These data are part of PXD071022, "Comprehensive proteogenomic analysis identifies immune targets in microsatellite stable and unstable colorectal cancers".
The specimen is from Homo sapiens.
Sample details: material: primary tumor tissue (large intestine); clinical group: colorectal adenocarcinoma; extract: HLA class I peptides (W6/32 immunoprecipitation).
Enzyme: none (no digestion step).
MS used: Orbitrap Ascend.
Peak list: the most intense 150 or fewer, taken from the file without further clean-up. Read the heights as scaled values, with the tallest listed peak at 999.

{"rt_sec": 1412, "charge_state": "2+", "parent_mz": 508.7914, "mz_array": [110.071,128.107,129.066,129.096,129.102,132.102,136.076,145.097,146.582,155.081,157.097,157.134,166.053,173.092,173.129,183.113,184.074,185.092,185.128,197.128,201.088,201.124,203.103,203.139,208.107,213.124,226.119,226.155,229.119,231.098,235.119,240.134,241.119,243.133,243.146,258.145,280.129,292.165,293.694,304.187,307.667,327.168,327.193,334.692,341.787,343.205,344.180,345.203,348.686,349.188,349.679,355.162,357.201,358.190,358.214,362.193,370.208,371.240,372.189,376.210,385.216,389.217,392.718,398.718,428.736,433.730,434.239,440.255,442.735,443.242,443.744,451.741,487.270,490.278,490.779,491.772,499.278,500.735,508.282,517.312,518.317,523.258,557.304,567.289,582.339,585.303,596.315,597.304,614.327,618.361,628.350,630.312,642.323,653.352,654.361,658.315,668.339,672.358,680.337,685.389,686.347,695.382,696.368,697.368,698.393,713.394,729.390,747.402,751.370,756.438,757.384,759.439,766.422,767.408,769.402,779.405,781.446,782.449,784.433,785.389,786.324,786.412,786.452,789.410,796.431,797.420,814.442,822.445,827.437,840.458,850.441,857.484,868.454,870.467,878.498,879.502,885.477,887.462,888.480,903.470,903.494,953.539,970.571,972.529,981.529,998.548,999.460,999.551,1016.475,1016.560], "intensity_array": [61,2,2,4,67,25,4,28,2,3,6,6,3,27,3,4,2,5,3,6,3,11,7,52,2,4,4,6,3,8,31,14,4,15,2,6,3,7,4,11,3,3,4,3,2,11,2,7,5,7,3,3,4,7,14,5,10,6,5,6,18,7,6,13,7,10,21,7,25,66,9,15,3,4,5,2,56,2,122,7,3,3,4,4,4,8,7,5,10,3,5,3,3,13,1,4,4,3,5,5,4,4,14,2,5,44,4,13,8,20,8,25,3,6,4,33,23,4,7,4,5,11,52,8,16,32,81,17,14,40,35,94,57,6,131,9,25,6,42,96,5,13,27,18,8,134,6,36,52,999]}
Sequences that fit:
#1 KENKNVTAL (99%)
Chemical formula: C43H77N13O15 | Theoretical neutral mass: 1015.5662 Da | Mass error: +2.0 ppm | Cleavages seen: 7 of 8 | Protein match: E3 ubiquitin-protein ligase UBR4 (UBR4, Q5T4S7) | Taxon: Homo sapiens | Precursor neutral mass: 1015.568 Da | Residues the ladder does not order: K4-N5
Marked peaks: 132.102 (y1) | 203.139 (y2) | 304.187 (y3) | 759.439 (y7) | 888.480 (y8) | 258.145 (b2) | 372.189 (b3) | 614.327 (b5) | 307.667 (b5++) | 713.394 (b6) | 357.201 (b6++) | 814.442 (b7) | 885.477 (b8) | 443.242 (b8++) | 185.128 (y2-H2O) | 870.467 (y8-H2O) | 240.134 (b2-H2O) | 241.119 (b2-NH3) | 355.162 (b3-NH3) | 596.315 (b5-H2O) | 597.304 (b5-NH3) | 695.382 (b6-H2O) | 696.368 (b6-NH3) | 348.686 (b6-NH3++) | 796.431 (b7-H2O) | 797.420 (b7-NH3) | 398.718 (b7-H2O++) | 868.454 (b8-NH3) | 434.239 (b8-H2O++) | 786.452 (a7) | 857.484 (a8) | 443.744 (b8++ iso1) | 697.368 (b6-NH3 iso1)